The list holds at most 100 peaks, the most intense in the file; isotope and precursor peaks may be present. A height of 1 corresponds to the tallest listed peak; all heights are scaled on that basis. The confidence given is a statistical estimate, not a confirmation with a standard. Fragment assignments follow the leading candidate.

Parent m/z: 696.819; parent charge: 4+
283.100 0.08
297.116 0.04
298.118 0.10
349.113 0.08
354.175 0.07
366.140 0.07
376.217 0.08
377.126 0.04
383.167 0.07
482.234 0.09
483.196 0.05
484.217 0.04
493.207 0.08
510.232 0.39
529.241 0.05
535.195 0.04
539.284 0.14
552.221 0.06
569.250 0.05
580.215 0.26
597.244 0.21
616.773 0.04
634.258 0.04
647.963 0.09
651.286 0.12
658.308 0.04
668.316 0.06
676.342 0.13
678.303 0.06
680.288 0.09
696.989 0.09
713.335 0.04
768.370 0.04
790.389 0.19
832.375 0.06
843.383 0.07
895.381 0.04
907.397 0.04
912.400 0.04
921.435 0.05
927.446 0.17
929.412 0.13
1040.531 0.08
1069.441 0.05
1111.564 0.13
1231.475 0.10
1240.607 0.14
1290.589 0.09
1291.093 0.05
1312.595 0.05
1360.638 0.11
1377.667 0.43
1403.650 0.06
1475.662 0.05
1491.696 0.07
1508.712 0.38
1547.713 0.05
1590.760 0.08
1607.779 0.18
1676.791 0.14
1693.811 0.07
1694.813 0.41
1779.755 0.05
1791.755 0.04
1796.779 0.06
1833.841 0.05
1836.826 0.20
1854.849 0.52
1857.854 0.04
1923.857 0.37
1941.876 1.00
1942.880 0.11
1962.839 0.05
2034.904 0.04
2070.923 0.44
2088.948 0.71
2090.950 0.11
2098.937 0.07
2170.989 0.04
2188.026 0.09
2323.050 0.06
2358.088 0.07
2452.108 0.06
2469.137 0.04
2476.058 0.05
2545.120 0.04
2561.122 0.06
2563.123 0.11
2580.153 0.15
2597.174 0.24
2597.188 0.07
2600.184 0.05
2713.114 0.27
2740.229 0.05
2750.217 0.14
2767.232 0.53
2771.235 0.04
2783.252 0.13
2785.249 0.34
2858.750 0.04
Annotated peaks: 376.217 -> y3 +TQK, 539.284 -> y4 +Y, 676.342 -> y5 +H, 790.389 -> y6 +N, 927.446 -> y7 +H, 1040.531 -> y8 +L, 1111.564 -> y9 +A, 1240.607 -> y10 +E, 1377.667 -> y11 +H, 1508.712 -> y12 +M, 1607.779 -> y13 +V, 1694.813 -> y14 +S, 1854.849 -> y15 +C(+57.02), 1941.876 -> y16 +S, 647.963 -> y16 3+, 2088.948 -> y17 +F, 2188.026 -> y18 +V, 597.244 -> b5, 843.383 -> b7 +VF, 929.412 -> b16 2+, 1360.638 -> y11-NH3, 1491.696 -> y12-NH3, 1590.760 -> y13-NH3, 1676.791 -> y14-H2O, 1836.826 -> y15-H2O, 1923.857 -> y16-H2O, 2070.923 -> y17-H2O, 2170.989 -> y18-NH3, 2452.108 -> y21-H2O, 2580.153 -> y22-H2O, 1290.589 -> y22-H2O 2+, 298.118 -> b2-NH3, 483.196 -> b4-NH3, 580.215 -> b5-NH3, 678.303 -> b6-H2O, 912.400 -> b8-H2O, 569.250 -> a5, 1291.093 -> y22-H2O 2+ isotope, 1942.880 -> y16 isotope
Shortlist: {"WQQGN(-17.03)VFSC(+57.02)SVMHEALHNHYTQK": 0.50, "WQ(-17.03)QGNVFSC(+57.02)SVMHEALHNHYTQK": 0.10, "WQQ(-17.03)GNVFSC(+57.02)SVMHEALHNHYTQK": 0.10}
The site of the modification is ambiguous.

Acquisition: Source species: Homo sapiens. Digested with trypsin. Instrument for these spectra: timsTOF Pro. Where isotope peaks gave a fragment's charge, it was converted to its singly charged m/z.